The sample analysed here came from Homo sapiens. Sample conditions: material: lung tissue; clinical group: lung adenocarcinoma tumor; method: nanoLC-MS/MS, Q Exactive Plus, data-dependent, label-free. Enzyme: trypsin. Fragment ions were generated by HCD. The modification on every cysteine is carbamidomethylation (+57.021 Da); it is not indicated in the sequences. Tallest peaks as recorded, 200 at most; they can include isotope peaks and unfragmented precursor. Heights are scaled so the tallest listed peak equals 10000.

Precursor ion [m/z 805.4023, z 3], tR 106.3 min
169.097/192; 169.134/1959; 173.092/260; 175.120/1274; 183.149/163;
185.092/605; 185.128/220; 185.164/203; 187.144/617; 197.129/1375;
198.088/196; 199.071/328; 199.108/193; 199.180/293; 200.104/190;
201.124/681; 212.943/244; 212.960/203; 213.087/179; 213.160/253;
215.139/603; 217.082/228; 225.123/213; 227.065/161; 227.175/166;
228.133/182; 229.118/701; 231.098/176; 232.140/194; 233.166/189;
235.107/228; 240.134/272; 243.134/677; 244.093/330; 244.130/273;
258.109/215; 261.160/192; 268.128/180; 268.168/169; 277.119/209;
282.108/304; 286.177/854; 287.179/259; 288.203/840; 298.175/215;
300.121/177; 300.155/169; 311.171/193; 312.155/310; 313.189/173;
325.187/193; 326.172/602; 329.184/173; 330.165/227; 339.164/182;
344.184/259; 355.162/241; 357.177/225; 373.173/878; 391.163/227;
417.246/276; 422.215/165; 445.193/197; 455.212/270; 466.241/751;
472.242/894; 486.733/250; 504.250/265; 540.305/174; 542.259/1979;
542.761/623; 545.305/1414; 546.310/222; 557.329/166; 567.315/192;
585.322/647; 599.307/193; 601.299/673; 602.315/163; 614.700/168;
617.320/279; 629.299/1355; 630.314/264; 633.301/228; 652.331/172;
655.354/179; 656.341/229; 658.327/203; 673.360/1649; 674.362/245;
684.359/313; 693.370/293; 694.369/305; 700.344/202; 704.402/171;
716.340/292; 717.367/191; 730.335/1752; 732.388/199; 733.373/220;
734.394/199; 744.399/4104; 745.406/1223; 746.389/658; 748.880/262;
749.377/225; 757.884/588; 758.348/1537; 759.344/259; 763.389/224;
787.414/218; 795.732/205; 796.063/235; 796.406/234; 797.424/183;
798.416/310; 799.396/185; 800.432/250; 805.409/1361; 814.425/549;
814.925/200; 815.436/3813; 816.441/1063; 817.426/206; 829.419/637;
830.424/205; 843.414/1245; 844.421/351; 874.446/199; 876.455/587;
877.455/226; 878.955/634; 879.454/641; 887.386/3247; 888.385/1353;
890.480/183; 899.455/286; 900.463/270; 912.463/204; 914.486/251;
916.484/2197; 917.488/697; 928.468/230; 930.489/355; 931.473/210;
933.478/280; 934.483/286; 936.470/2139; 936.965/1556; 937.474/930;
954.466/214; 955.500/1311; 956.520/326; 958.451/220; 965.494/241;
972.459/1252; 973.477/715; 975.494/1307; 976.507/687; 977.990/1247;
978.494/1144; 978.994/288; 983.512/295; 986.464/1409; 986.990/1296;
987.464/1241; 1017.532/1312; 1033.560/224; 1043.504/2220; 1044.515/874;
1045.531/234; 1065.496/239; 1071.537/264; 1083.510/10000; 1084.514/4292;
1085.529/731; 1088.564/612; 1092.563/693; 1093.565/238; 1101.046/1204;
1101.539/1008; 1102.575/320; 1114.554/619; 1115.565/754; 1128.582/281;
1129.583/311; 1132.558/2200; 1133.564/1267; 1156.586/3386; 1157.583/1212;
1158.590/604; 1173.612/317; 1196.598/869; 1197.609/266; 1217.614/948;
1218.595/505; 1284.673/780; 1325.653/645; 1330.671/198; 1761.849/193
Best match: SGVEVLFNELEIPVEEYSFGR with an M+1 precursor (90%)
Modified residues: none
Explained intensity: 32%
Species: Homo sapiens
Precursor neutral mass: 2413.185 Da (M+1 peak)
Order not fixed by the main ion series: S1-V3, N8-E9, S18-F19
Peak identities: y1 at 175.120, y2 at 232.140, b3 at 244.130, internal-PVE at 326.172, internal-NEL-H2O at 339.164, b4-H2O at 355.162, internal-NEL at 357.177, b4 at 373.173, internal-FNE at 391.163, internal-PVEE at 455.212, y4 at 466.241, b5 at 472.242, internal-LFNE at 504.250, y9^2 at 542.259, y9^2 M+1 at 542.761, a6 at 557.329, b6-H2O at 567.315, b6 at 585.322, y5 at 629.299, a7 at 704.402, b7 at 732.388, y6 at 758.348, y6 M+1 at 759.344, precursor-NH3^3 at 799.396, b8-NH3 at 829.419, b8-NH3 M+1 at 830.424, y7 at 887.386, y7 M+1 at 888.385, b9-NH3 at 958.451, b9 at 975.494, y8 at 986.464, y8 M+1 at 987.464, y9-H2O at 1065.496, b10-NH3 at 1071.537, y9 at 1083.510, y9 M+1 at 1084.514, b10 at 1088.564, y10 at 1196.598, y10 M+1 at 1197.609, b11 at 1217.614, y11 at 1325.653, b12 at 1330.671